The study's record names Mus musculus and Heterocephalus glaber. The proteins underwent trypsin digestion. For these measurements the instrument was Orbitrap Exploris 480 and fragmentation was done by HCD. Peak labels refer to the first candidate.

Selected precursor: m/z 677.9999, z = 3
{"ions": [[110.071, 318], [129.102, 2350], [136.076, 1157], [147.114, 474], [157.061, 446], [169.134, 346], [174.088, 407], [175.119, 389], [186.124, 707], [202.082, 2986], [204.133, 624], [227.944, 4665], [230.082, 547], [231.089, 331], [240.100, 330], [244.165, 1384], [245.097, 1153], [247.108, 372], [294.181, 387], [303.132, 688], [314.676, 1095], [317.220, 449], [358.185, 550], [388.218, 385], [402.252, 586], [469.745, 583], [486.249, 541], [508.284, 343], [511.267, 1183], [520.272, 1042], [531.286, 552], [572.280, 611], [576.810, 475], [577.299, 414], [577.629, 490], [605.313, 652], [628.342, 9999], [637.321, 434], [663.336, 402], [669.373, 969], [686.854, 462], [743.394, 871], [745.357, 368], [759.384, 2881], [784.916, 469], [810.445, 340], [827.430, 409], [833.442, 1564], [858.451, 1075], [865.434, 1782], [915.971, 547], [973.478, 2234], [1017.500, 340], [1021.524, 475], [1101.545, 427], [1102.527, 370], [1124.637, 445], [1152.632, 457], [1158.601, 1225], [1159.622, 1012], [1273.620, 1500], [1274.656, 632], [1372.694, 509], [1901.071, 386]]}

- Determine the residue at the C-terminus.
  R, that is, arginine.

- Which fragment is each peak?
  y_1 +R 175.12
y_3 +IN 402.25
y_4 +E 531.29
y_5 +P 628.34
y_5(2+) 314.68
y_7 +VM 858.45
y_8 +D 973.48
y_10 +GK 1158.60
y_11(2+) +D 637.32
y_12 +V 1372.69
y_12(2+) 686.85
y_13(2+) +L 743.39
y_15(2+) +PM[Oxidation] 865.43
y_15(3+) 577.30
y_16(2+) +T 915.97
b_2 +SN 202.08
b_3 +T 303.13
b_7 759.38
b_12 1273.62
y_15-CH4SO(2+) 833.44
a_2 174.09
int. GK 186.12
int. PM[Oxidation] 245.10
int. PM[Oxidation]LVD 572.28
y_15(3+)+i 577.63

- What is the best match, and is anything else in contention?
    SNTPM[Oxidation]LVDGKDVMPEINR, probability 0.99